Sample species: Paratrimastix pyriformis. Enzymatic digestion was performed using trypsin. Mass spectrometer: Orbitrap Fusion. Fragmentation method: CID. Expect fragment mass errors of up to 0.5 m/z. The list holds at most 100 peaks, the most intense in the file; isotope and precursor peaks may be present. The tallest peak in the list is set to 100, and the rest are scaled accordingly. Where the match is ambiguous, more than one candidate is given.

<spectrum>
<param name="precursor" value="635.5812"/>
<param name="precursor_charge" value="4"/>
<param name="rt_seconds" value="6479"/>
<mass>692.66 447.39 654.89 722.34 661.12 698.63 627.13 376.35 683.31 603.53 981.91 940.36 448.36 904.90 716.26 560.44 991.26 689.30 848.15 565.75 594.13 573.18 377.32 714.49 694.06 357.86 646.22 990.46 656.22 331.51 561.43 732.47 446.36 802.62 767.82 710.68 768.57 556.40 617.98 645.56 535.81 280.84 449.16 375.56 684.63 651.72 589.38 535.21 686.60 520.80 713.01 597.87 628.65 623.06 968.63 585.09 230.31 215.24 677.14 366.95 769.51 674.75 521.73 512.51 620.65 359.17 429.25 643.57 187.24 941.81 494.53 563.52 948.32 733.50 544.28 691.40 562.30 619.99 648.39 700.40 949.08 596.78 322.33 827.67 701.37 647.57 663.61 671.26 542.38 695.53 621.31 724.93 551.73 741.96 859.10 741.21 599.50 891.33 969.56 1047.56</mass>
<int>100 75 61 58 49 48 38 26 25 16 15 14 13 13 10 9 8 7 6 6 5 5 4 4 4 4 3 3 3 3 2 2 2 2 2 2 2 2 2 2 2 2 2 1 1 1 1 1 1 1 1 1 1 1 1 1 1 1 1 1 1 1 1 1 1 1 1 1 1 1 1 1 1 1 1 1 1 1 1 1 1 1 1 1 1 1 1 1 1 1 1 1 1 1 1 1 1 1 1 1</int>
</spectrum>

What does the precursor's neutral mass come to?
Subtract 1.00728 from the m/z and multiply the result by 4: 2538.296 Da.

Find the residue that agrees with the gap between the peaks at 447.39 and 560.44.
Observed 113.05, residue mass 113.08, matched to leucine or isoleucine (L/I).

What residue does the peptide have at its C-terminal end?
Lysine (K)

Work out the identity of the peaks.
[(376.35, "y1"), (447.39, "y2"), (560.44, "y3"), (331.51, "y4(2+)"), (732.47, "y5"), (646.22, "b8(2+)"), (848.15, "b11(2+)"), (565.75, "b11(3+)"), (904.90, "b12(2+)"), (603.53, "b12(3+)"), (940.36, "b13(2+)"), (627.13, "b13(3+)"), (990.46, "b14(2+)"), (698.63, "b15(3+)"), (722.34, "b16(3+)"), (714.49, "y5-H2O"), (716.26, "b16-H2O(3+)"), (661.12, "b14(3+) or y4"), (981.91, "b14-H2O(2+) or b14-NH3(2+)"), (377.32, "y1 isotope"), (448.36, "y2 isotope"), (561.43, "y3 isotope"), (733.50, "y5 isotope")]

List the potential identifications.
[TMT6plex]-NFYDRDHLEDC[Carbamidomethyl]LATLAK[TMT6plex] (confidence 0.99)

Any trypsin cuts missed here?
Count: 1. Location: after R5.

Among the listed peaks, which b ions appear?
b8, b11, b12, b13, b14, b15 and b16.

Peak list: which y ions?
y1, y2, y3, y4 and y5.

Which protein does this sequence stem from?
Uncharacterized protein (PAPYR_7464, A0ABQ8UD36), residues 227 to 243.